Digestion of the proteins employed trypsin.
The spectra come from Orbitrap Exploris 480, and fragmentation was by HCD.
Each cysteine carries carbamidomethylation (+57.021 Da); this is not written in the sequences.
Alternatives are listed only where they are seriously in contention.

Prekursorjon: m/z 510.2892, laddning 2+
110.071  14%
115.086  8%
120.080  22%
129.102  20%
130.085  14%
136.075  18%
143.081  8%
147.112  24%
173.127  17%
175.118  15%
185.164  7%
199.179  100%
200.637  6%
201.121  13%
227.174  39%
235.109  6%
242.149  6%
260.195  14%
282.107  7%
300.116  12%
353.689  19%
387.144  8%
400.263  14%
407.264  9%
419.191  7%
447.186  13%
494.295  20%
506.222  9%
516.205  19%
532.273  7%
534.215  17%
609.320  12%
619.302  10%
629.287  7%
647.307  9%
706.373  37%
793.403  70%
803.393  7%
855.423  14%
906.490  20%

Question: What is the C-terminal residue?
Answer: That is lysine (K).

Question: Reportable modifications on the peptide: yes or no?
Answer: No reportable modification.

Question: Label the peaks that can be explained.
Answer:
- 147.112: y1
- 260.195: y2
- 407.264: y3
- 494.295: y4
- 609.320: y5
- 706.373: y6
- 353.689: y6(2+)
- 793.403: y7
- 906.490: y8
- 227.174: b2
- 129.102: y1-H2O
- 130.085: y1-NH3
- 199.179: a2
- 173.127: int. LS-CO
- 201.121: int. LS
- 282.107: int. SPD-H2O
- 300.116: int. SPD
- 447.186: int. PDSF
- 120.080: immonium F

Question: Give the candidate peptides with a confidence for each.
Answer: ILSPDSFIK (confidence 0.99)

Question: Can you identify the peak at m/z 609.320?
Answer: Peak at m/z 609.320, assigned y5: the last 5 residues (DSFIK), charge 1+.